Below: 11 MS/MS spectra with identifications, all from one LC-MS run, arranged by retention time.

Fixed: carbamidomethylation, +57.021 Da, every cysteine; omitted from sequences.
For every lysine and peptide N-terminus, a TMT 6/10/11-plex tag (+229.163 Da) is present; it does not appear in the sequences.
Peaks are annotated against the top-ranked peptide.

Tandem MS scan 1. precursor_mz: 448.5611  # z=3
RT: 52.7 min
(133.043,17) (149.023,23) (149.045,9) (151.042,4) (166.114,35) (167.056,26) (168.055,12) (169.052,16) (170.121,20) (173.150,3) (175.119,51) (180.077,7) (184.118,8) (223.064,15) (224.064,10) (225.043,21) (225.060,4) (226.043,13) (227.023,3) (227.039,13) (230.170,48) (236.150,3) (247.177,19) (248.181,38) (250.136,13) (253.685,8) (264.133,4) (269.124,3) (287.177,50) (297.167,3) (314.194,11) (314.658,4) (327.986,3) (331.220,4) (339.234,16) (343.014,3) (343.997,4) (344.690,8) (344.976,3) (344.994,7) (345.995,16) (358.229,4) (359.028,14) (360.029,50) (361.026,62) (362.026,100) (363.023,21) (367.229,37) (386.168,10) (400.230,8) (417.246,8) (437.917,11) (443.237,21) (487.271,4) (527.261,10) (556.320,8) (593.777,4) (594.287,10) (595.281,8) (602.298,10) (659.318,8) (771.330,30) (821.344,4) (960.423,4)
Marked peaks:
m/z 175.12: y1+ +R
m/z 331.22: y2+ +R
m/z 166.11: y2++
m/z 287.18: y4++ +IE
m/z 344.69: y5++ +D
m/z 367.23: b1+ +H
m/z 184.12: b1++
m/z 527.26: b2+ +C
m/z 264.13: b2++
m/z 771.33: b4+ +ED
m/z 386.17: b4++
m/z 314.19: y2-NH3+
m/z 443.24: y3-NH3+
m/z 556.32: y4-NH3+
m/z 960.42: y7-NH3+
m/z 339.23: a1+
m/z 133.04: imm(C(cam))
m/z 230.17: whole tag
Proposed sequence: HCEDIERR, 0.99
Modifications: only the fixed ones
Calculated monoisotopic mass: 1342.6615 Da
Protein's organism: Homo sapiens
Order taken from the database: I5-E6

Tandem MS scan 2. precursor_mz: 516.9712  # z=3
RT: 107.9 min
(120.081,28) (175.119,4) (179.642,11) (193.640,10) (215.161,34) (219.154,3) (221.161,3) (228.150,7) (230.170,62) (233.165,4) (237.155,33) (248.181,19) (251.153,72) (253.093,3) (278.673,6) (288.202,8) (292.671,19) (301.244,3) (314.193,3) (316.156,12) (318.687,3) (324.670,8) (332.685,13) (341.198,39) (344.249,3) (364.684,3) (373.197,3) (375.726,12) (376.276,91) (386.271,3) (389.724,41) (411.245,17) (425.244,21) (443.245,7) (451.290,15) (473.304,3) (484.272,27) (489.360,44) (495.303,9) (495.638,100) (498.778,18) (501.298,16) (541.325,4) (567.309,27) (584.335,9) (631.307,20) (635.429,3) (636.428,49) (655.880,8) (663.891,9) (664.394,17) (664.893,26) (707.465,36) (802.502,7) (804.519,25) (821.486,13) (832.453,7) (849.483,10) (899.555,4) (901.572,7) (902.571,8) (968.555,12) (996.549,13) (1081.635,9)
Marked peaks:
m/z 376.28: y1+ +K
m/z 489.36: y2+ +I
m/z 636.43: y3+ +F
m/z 707.47: y4+ +A
m/z 804.52: y5+ +P
m/z 901.57: y6+ +P
m/z 451.29: y6++
m/z 386.27: b1+ +R
m/z 193.64: b1++
m/z 501.30: b2+ +D
m/z 251.15: b2++
m/z 324.67: b3++ +M[+15.9949]
m/z 373.20: b4++ +P
m/z 484.27: b2-NH3+
m/z 584.34: b3-CH4SO+
m/z 631.31: b3-NH3+
m/z 316.16: b3-NH3++
m/z 364.68: b4-NH3++
m/z 849.48: b6-CH4SO+
m/z 996.55: b7-CH4SO+
m/z 473.30: a2+
m/z 495.64: p-CH4SO+++
m/z 120.08: imm(F)
m/z 230.17: whole tag
m/z 902.57: y6+ M+1
Proposed sequence: RDM[+15.9949]PPAFIK, 0.99
Modifications: oxidation on M3
Calculated monoisotopic mass: 1547.8900 Da
Protein's organism: Homo sapiens
Order taken from the database: none

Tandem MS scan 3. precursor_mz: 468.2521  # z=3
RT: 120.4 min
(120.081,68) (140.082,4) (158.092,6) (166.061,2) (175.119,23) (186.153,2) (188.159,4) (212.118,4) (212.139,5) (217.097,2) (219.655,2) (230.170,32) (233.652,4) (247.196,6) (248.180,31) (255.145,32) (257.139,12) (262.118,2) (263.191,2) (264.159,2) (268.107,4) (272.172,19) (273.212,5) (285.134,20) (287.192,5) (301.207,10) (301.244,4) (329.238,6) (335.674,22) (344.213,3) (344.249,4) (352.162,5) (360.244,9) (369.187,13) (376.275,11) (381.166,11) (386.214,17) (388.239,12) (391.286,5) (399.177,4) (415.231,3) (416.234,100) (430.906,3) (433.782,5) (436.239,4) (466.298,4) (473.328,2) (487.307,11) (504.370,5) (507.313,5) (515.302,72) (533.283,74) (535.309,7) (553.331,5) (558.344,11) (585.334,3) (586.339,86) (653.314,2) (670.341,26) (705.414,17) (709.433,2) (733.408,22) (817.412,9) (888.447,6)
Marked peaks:
m/z 175.12: y1+ +R
m/z 272.17: y2+ +P
m/z 386.21: y3+ +N
m/z 533.28: y4+ +F
m/z 670.34: y5+ +H
m/z 335.67: y5++
m/z 817.41: y6+ +F
m/z 888.45: y7+ +A
m/z 301.21: b1+ +A
m/z 416.23: b2+ +D
m/z 515.30: b3+ +V
m/z 586.34: b4+ +A
m/z 733.41: b5+ +F
m/z 158.09: y1-NH3+
m/z 255.15: y2-NH3+
m/z 369.19: y3-NH3+
m/z 653.31: y5-NH3+
m/z 273.21: a1+
m/z 388.24: a2+
m/z 487.31: a3+
m/z 558.34: a4+
m/z 705.41: a5+
m/z 257.14: internal FH-CO
m/z 262.12: internal FN
m/z 285.13: internal FH
m/z 399.18: internal HFN
m/z 120.08: imm(F)
m/z 230.17: whole tag
Proposed sequence: ADVAFHFNPR, 0.99
Modifications: only the fixed ones
Calculated monoisotopic mass: 1401.7356 Da
Protein's organism: Homo sapiens
Order taken from the database: none

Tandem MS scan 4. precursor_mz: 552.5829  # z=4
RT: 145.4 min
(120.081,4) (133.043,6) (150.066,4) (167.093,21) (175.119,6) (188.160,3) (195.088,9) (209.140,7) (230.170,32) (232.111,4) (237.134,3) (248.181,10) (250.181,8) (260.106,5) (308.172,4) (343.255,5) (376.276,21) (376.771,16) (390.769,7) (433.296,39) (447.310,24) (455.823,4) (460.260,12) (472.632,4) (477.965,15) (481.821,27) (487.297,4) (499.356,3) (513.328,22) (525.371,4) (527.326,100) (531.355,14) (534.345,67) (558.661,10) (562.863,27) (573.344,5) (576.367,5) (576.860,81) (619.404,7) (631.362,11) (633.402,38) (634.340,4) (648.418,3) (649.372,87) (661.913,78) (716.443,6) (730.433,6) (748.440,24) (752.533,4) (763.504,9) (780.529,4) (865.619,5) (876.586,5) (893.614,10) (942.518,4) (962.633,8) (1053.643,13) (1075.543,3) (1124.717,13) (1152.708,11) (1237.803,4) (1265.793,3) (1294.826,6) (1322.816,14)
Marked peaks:
m/z 376.28: y1+ +K
m/z 433.30: y2+ +G
m/z 534.35: y3+ +T
m/z 649.37: y4+ +D
m/z 748.44: y5+ +V
m/z 942.52: y7+ +GH
m/z 343.26: b1+ +L
m/z 499.36: b2+ +R
m/z 250.18: b2++
m/z 780.53: b5+ +API
m/z 390.77: b5++
m/z 893.61: b6+ +I
m/z 447.31: b6++
m/z 1053.64: b7+ +C
m/z 527.33: b7++
m/z 1152.71: b8+ +V
m/z 576.86: b8++
m/z 1265.79: b9+ +L
m/z 633.40: b9++
m/z 1322.82: b10+ +G
m/z 661.91: b10++
m/z 487.30: b11+++ +H
m/z 558.66: b13+++ +VD
m/z 631.36: y4-H2O+
m/z 763.50: b5-NH3+
m/z 876.59: b6-NH3+
m/z 752.53: a5+
m/z 865.62: a6+
m/z 1124.72: a8+
m/z 1237.80: a9+
m/z 1294.83: a10+
m/z 167.09: internal GH-CO
m/z 195.09: internal GH
m/z 209.14: internal HV-CO
m/z 232.11: internal CV-CO
m/z 237.13: internal HV
m/z 260.11: internal CV
m/z 308.17: internal LGH
m/z 133.04: imm(C(cam))
m/z 230.17: whole tag
Proposed sequence: LRAPIICVLGHVDTGK, 0.99
Modifications: only the fixed ones
Calculated monoisotopic mass: 2206.3026 Da
Protein's organism: Homo sapiens
Order taken from the database: A3-I5

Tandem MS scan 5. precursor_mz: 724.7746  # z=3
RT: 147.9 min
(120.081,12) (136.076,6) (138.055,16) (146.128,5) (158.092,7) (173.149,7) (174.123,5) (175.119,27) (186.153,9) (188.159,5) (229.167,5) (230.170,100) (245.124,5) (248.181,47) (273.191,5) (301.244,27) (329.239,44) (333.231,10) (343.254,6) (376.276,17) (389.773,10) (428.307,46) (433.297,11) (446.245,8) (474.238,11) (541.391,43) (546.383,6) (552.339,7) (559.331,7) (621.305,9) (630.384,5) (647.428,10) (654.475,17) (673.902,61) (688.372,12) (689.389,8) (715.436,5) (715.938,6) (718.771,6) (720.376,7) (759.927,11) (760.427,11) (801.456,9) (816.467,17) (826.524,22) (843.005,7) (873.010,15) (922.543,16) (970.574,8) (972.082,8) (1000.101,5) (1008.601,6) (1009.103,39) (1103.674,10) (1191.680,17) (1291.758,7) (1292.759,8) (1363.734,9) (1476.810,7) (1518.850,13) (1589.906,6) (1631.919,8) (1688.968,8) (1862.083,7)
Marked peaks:
m/z 175.12: y1+ +R
m/z 689.39: y6+
m/z 1103.67: y8+ +GK
m/z 552.34: y8++
m/z 630.38: y10++ +GV
m/z 673.90: y11++ +S
m/z 1518.85: y13+ +GD
m/z 759.93: y13++
m/z 1631.92: y14+ +I
m/z 816.47: y14++
m/z 873.01: y15++ +L
m/z 922.54: y16++ +V
m/z 329.24: b1+ +V
m/z 428.31: b2+ +V
m/z 541.39: b3+ +L
m/z 654.48: b4+ +I
m/z 826.52: b6+ +GD
m/z 970.57: b8+ +SG
m/z 843.01: b13++
m/z 158.09: y1-NH3+
m/z 245.12: y2-NH3+
m/z 301.24: a1+
m/z 718.77: p-H2O+++
m/z 230.17: whole tag
m/z 760.43: y13++ M+1
Proposed sequence: VVLIGDSGVGKSNLLSR, 0.99
Modifications: only the fixed ones
Calculated monoisotopic mass: 2171.3043 Da
Order taken from the database: G5-D6, G10-K11, S12-N13, L14-S16

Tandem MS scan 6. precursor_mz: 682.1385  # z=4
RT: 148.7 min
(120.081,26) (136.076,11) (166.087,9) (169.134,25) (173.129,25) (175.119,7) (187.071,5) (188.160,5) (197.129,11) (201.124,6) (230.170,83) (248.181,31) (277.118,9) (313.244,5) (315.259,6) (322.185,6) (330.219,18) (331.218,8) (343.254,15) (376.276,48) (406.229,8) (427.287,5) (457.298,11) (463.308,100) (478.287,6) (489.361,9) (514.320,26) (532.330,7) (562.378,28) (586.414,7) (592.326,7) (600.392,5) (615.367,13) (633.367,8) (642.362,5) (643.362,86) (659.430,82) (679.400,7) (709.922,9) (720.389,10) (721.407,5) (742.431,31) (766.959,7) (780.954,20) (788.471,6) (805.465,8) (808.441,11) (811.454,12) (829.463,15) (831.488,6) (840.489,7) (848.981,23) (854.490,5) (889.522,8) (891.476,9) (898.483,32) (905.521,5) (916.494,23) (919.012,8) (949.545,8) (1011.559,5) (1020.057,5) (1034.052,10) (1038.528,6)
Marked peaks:
m/z 376.28: y1+ +K
m/z 463.31: y2+ +S
m/z 562.38: y3+ +V
m/z 659.43: y4+ +P
m/z 330.22: y4++
m/z 788.47: y5+ +E
m/z 889.52: y6+ +T
m/z 805.47: y10++
m/z 848.98: y11++ +S
m/z 905.52: y12++ +I
m/z 343.25: b1+ +I
m/z 457.30: b2+ +N
m/z 514.32: b3+ +G
m/z 643.36: b4+ +E
m/z 742.43: b5+ +V
m/z 829.46: b6+ +S
m/z 916.49: b7+ +S
m/z 780.95: b11++
m/z 854.49: b12++ +F
m/z 919.01: b13++ +E
m/z 1034.05: b15++ +TE
m/z 811.45: b6-H2O+
m/z 898.48: b7-H2O+
m/z 315.26: a1+
m/z 615.37: a4+
m/z 169.13: internal PV-CO
m/z 173.13: internal SI-CO
m/z 187.07: internal GE
m/z 197.13: internal PV
m/z 201.12: internal SI
m/z 277.12: internal FE
m/z 532.33: internal SSK
m/z 679.40: internal SSKF
m/z 721.41: internal SKFE
m/z 120.08: imm(F)
m/z 230.17: whole tag
Proposed sequence: INGEVSSISSKFETEPVSK, 0.99
Modifications: only the fixed ones
Calculated monoisotopic mass: 2724.5154 Da
Protein's organism: Homo sapiens
Order taken from the database: S10-K11

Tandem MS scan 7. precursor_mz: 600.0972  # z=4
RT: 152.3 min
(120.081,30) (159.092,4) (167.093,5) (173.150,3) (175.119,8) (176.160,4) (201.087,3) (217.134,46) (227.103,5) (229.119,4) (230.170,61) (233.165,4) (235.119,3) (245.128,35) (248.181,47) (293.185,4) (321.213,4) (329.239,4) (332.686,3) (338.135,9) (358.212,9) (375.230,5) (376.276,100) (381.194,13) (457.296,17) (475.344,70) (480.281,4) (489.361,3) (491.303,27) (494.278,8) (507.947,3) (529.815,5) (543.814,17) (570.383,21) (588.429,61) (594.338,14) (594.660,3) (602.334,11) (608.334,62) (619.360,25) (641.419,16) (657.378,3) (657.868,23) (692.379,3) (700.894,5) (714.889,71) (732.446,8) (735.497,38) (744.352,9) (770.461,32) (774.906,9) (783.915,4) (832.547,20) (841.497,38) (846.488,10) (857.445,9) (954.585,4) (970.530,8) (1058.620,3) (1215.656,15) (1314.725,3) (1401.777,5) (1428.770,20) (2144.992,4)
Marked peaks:
m/z 376.28: y1+ +K
m/z 475.34: y2+ +V
m/z 588.43: y3+ +I
m/z 735.50: y4+ +F
m/z 832.55: y5+ +P
m/z 381.19: b4++
m/z 494.28: b6++ +IL
m/z 543.81: b7++ +V
m/z 1215.66: b8+ +E
m/z 608.33: b8++
m/z 1314.73: b9+ +V
m/z 657.87: b9++
m/z 1428.77: b10+ +N
m/z 714.89: b10++
m/z 744.35: b4-NH3+
m/z 857.45: b5-NH3+
m/z 970.53: b6-NH3+
m/z 774.91: b11-NH3++
m/z 217.13: internal PF-CO
m/z 229.12: internal DI
m/z 235.12: internal HP
m/z 245.13: internal PF
m/z 358.21: internal PFI
m/z 120.08: imm(F)
m/z 230.17: whole tag
Proposed sequence: MERDILVEVNHPFIVK, 0.99
Modifications: only the fixed ones
Calculated monoisotopic mass: 2396.3656 Da
Order taken from the database: M1-D4
Probable second peptide in the scan: VQIAEAINLQDK [z=3] - b2+ 457.30, y2+ 491.30, b3+ 570.38, y3+ 619.36, b4+ 641.42, y4+ 732.45, b5+ 770.46, b6+ 841.50, y5+ 846.49, b7+ 954.59

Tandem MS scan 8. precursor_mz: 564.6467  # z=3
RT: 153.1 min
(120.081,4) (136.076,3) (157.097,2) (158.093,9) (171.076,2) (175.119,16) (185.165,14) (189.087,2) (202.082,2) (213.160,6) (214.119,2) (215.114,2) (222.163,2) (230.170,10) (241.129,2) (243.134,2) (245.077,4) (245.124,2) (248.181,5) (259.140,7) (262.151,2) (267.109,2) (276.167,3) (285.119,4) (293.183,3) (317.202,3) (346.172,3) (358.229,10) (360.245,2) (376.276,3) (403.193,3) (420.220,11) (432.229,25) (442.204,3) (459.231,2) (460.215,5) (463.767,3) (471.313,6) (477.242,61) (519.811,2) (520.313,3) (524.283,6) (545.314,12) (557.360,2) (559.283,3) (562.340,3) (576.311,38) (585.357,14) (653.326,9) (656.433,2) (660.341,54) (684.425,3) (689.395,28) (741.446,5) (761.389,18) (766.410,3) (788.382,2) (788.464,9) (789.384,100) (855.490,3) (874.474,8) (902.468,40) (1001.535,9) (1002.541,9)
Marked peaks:
m/z 175.12: y1+ +R
m/z 262.15: y2+ +S
m/z 524.28: y4+ +YV
m/z 653.33: y5+ +E
m/z 766.41: y6+ +L
m/z 358.23: b1+ +Q
m/z 471.31: b2+ +I
m/z 585.36: b3+ +N
m/z 684.43: b4+ +V
m/z 741.45: b5+ +G
m/z 855.49: b6+ +N
m/z 158.09: y1-NH3+
m/z 245.12: y2-NH3+
m/z 557.36: a3+
m/z 656.43: a4+
m/z 136.08: imm(Y)
m/z 230.17: whole tag
Proposed sequence: QINVGNALEYVSR, 0.90
Modifications: only the fixed ones
Calculated monoisotopic mass: 1690.9205 Da
Protein's organism: Homo sapiens
Order taken from the database: Y10-V11

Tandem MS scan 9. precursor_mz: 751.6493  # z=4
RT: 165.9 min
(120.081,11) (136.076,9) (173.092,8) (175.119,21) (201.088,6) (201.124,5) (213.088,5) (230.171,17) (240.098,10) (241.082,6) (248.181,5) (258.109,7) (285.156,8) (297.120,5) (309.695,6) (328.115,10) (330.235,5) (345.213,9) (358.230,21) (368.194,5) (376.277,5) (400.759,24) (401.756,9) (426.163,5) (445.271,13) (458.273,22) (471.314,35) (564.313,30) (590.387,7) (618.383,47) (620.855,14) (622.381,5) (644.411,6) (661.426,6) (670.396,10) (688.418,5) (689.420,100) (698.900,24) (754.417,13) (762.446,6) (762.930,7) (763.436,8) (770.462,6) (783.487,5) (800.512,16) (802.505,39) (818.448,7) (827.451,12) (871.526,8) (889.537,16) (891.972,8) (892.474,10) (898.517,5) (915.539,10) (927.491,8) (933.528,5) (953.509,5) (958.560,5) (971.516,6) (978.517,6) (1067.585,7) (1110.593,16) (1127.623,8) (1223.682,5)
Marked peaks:
m/z 175.12: y1+ +R
m/z 800.51: y7+
m/z 400.76: y7++
m/z 915.54: y8+ +D
m/z 458.27: y8++
m/z 1127.62: y10+ +PD
m/z 564.31: y10++
m/z 620.86: y11++ +L
m/z 670.40: y12++ +V
m/z 698.90: y13++ +G
m/z 762.93: y14++ +Q
m/z 827.45: y15++ +E
m/z 891.97: y16++ +E
m/z 927.49: y17++ +A
m/z 358.23: b1+ +Q
m/z 471.31: b2+ +L
m/z 618.38: b3+ +F
m/z 689.42: b4+ +A
m/z 802.51: b5+ +L
m/z 889.54: b6+ +S
m/z 783.49: y7-NH3+
m/z 898.52: y8-NH3+
m/z 1110.59: y10-NH3+
m/z 1223.68: y11-NH3+
m/z 754.42: y14-NH3++
m/z 818.45: y15-H2O++
m/z 871.53: b6-H2O+
m/z 330.24: a1+
m/z 590.39: a3+
m/z 661.43: a4+
m/z 173.09: internal TA
m/z 201.09: internal AE
m/z 201.12: internal LS
m/z 213.09: internal PD
m/z 240.10: internal EQ-H2O
m/z 258.11: internal EQ
m/z 285.16: internal QGV
m/z 328.12: internal PDD
m/z 120.08: imm(F)
m/z 230.17: whole tag
m/z 763.44: y14++ M+1
m/z 892.47: y16++ M+1
Proposed sequence: QLFALSCTAEEQGVLPDDLSGVIRR, 0.99
Modifications: only the fixed ones
Calculated monoisotopic mass: 3002.5698 Da
Protein's organism: Homo sapiens
Order taken from the database: C7-T8, P16-D17, L19-R24

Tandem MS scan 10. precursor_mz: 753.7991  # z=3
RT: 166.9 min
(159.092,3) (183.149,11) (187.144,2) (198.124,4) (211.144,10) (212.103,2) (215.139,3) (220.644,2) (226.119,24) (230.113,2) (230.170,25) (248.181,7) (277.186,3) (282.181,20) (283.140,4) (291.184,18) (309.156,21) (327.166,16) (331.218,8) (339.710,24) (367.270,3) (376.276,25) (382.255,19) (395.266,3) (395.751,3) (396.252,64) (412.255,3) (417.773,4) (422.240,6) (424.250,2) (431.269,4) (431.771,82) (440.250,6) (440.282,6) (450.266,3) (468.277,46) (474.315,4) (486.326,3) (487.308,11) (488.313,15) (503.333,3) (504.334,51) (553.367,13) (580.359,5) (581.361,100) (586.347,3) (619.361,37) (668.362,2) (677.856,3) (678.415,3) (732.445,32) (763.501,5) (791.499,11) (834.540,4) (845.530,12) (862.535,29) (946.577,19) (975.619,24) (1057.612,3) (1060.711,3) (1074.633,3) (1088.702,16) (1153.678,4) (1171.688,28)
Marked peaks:
m/z 376.28: y1+ +K
m/z 504.33: y2+ +Q
m/z 619.36: y3+ +D
m/z 732.45: y4+ +L
m/z 845.53: y5+ +L
m/z 946.58: y6+ +T
m/z 1074.63: y7+ +Q
m/z 1171.69: y8+ +P
m/z 586.35: y8++
m/z 331.22: b1+ +T
m/z 468.28: b2+ +H
m/z 581.36: b3+ +L
m/z 291.18: b3++
m/z 678.42: b4+ +P
m/z 339.71: b4++
m/z 791.50: b5+ +L
m/z 396.25: b5++
m/z 862.54: b6+ +A
m/z 431.77: b6++
m/z 975.62: b7+ +L
m/z 488.31: b7++
m/z 1088.70: b8+ +L
m/z 486.33: y2-H2O+
m/z 487.31: y2-NH3+
m/z 1057.61: y7-NH3+
m/z 1153.68: y8-H2O+
m/z 450.27: b2-H2O+
m/z 282.18: b3-H2O++
m/z 440.28: a2+
m/z 553.37: a3+
m/z 763.50: a5+
m/z 834.54: a6+
m/z 1060.71: a8+
m/z 183.15: internal LP-CO
m/z 187.14: internal TL-CO
m/z 198.12: internal PQ-CO
m/z 211.14: internal LP
m/z 212.10: internal QT-H2O
m/z 215.14: internal TL
m/z 226.12: internal PQ
m/z 230.11: internal QT
m/z 309.16: internal PQT-H2O
m/z 327.17: internal PQT
m/z 395.27: internal LPLA
m/z 440.25: internal LPQT
m/z 668.36: internal PQTLLD
m/z 230.17: whole tag
Proposed sequence: THLPLALLPQTLLDQK, 0.99
Modifications: only the fixed ones
Calculated monoisotopic mass: 2258.3768 Da
Order taken from the database: none

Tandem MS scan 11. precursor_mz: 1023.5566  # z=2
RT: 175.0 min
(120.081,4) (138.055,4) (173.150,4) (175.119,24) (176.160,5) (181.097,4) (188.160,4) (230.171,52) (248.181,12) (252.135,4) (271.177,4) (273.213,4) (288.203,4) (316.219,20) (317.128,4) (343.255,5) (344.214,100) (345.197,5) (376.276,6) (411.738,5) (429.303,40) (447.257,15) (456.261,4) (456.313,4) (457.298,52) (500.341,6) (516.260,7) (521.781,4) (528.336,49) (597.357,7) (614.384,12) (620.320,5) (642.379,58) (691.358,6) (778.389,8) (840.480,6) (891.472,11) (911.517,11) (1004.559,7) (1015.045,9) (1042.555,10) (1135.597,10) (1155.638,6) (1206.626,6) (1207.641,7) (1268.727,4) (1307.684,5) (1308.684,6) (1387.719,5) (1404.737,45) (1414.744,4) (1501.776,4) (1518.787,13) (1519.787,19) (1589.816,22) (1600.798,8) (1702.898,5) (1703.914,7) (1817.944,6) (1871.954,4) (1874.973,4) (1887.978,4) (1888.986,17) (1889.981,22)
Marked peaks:
m/z 175.12: y1+ +R
m/z 288.20: y2+ +L
m/z 620.32: y5+ +SNM
m/z 691.36: y6+ +A
m/z 778.39: y7+ +S
m/z 891.47: y8+ +L
m/z 1004.56: y9+ +L
m/z 1135.60: y10+ +M
m/z 1206.63: y11+ +A
m/z 1307.68: y12+ +T
m/z 1404.74: y13+ +P
m/z 1518.79: y14+ +N
m/z 1589.82: y15+ +A
m/z 1702.90: y16+ +I
m/z 344.21: b1+ +N
m/z 457.30: b2+ +I
m/z 528.34: b3+ +A
m/z 642.38: b4+ +N
m/z 840.48: b6+ +PT
m/z 911.52: b7+ +A
m/z 1042.56: b8+ +M
m/z 1155.64: b9+ +L
m/z 1268.73: b10+ +L
m/z 271.18: y2-NH3+
m/z 516.26: y4-NH3+
m/z 1387.72: y13-NH3+
m/z 316.22: a1+
m/z 429.30: a2+
m/z 500.34: a3+
m/z 614.38: a4+
m/z 1015.05: p-NH3++
m/z 230.17: whole tag
m/z 1308.68: y12+ M+1
m/z 1519.79: y14+ M+1
m/z 1703.91: y16+ M+1
Proposed sequence: NIANPTAMLLSASNMLR, 0.99
Modifications: only the fixed ones
Calculated monoisotopic mass: 2045.0965 Da
Protein's organism: Homo sapiens
Order taken from the database: S13-M15

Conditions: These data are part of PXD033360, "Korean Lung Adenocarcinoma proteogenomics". organism=Homo sapiens. Experimental condition: material: lung tissue; clinical group: never-smoker lung adenocarcinoma without EGFR or ALK alteration; extract: tryptic peptides, high-pH reversed-phase fraction, global proteome; fraction: 2. Peptides were produced with trypsin as the protease. Run on Q Exactive, fragmented with HCD.